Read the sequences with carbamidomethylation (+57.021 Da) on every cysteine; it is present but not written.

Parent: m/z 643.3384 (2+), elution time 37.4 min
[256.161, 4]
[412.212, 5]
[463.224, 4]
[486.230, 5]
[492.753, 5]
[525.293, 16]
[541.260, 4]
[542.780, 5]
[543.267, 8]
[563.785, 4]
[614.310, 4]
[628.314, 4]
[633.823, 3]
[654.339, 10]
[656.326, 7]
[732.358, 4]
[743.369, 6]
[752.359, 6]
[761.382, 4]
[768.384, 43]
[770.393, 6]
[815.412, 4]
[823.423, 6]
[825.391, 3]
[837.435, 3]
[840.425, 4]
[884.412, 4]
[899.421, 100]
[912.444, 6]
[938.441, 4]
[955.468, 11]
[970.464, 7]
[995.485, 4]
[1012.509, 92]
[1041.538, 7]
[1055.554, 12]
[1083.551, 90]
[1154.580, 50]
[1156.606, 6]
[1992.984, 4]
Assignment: KDPAIENMIAAL (99%)
Modifications: none
Monoisotopic mass: 1284.6748 Da
Precursor error: -9.7 ppm
Intensity explained: 75%
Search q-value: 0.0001
Measured neutral mass: 1284.662 Da
Peptide ends: one end was not made by the enzyme
Peak labels:
899.421 b8
1012.509 b9
1083.551 b10
1154.580 b11
768.384 b7
525.293 b5
1055.554 a10
654.339 b6
743.369 y7-H2O
412.212 b4
995.485 b9-NH3
761.382 y7

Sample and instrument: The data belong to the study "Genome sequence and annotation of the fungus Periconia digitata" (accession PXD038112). The biological material was derived from Periconia digitata. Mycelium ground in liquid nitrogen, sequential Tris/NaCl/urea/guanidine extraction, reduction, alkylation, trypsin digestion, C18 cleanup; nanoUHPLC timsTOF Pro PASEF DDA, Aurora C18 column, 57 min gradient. The sample: strain: Y3 (CNCM I-4278); material: mycelium. Peptides were generated by digestion with trypsin. Spectra were acquired on timsTOF Pro.